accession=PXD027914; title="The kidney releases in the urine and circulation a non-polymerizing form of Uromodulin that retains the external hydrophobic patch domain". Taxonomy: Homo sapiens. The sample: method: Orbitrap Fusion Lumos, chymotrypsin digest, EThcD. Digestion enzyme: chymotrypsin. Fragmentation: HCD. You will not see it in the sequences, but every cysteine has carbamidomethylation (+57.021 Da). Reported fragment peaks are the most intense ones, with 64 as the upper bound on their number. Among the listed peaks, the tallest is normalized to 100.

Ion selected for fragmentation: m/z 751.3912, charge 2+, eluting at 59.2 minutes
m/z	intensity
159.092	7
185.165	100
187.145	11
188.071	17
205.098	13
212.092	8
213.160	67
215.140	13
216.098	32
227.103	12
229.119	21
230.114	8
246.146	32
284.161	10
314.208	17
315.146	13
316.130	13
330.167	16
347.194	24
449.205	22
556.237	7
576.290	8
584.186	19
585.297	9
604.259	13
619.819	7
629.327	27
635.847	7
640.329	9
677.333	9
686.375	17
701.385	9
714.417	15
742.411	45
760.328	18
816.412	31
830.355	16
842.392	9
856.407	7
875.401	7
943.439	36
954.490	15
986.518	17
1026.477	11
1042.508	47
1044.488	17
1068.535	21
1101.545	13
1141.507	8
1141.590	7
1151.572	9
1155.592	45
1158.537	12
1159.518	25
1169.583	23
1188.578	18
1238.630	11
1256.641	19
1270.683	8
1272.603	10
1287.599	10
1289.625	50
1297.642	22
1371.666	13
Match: LVTSDGKDPEITNL
Probability correct: 99%
Mods: none; Elemental formula: C64H108N16O25; Explained intensity: 55%; Backbone bonds with an ion: 9 of 13; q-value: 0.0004; Taxon: Homo sapiens; Observed mass: 1500.768 Da
Peaks accounted for: y2 246.146, y3 347.194, y6 686.375, y9 986.518, y10 1101.545, y11 1188.578, y12 1289.625, b2 213.160, b3 314.208, b7 701.385, b8 816.412, b10 1042.508, b11 1155.592, b12 1256.641, y2-NH3 229.119, y3-NH3 330.167, y12-NH3 1272.603, y13-NH3 1371.666, b12-H2O 1238.630, b12-H2O++ 619.819, b13-NH3++ 677.333, a2 185.165, IT-CO internal 187.145, IT internal 215.140, TN internal 216.098, PE internal 227.103